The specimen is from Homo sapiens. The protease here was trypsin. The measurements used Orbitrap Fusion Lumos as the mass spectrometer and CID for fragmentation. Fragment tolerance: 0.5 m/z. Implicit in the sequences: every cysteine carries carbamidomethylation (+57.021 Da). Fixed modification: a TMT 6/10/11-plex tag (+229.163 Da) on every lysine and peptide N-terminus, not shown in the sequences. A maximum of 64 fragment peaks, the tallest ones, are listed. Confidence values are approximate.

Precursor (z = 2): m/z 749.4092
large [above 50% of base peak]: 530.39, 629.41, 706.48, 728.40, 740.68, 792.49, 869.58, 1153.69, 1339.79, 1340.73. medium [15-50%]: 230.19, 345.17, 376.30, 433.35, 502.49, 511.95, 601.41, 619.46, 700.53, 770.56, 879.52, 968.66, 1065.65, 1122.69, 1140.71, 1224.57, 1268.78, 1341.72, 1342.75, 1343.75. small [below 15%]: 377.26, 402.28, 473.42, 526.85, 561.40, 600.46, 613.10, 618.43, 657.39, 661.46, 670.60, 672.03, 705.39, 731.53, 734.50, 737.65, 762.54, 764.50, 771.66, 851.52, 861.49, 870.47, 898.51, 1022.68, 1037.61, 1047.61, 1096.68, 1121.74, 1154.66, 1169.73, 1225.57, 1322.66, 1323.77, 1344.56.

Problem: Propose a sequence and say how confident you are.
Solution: DGQVYSWGK [99%]

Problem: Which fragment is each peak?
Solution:
* 345.17 = b1
* 376.30 = y1
* 377.26 = y1 isotope
* 402.28 = b2
* 433.35 = y2
* 502.49 = a3
* 530.39 = b3
* 601.41 = y3-H2O
* 619.46 = y3
* 629.41 = b4
* 706.48 = y4
* 740.68 = precursor-H2O++
* 764.50 = a5
* 792.49 = b5
* 861.49 = b6-H2O
* 869.58 = y5
* 870.47 = y5 isotope
* 879.52 = b6
* 968.66 = y6
* 1037.61 = a7
* 1047.61 = b7-H2O
* 1065.65 = b7
* 1096.68 = y7
* 1122.69 = b8
* 1153.69 = y8
* 1154.66 = y8 isotope

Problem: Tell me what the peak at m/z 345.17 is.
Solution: m/z 345.17 is identified as b1, representing the first residue (D), charge 1+.

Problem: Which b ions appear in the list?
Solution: b1, b2, b3, b4, b5, b6, b7 and b8.

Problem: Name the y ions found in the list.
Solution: y1, y2, y3, y4, y5, y6, y7 and y8.

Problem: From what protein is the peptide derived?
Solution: E3 ubiquitin-protein ligase HERC2 (HERC2, O95714), residues 675 to 683.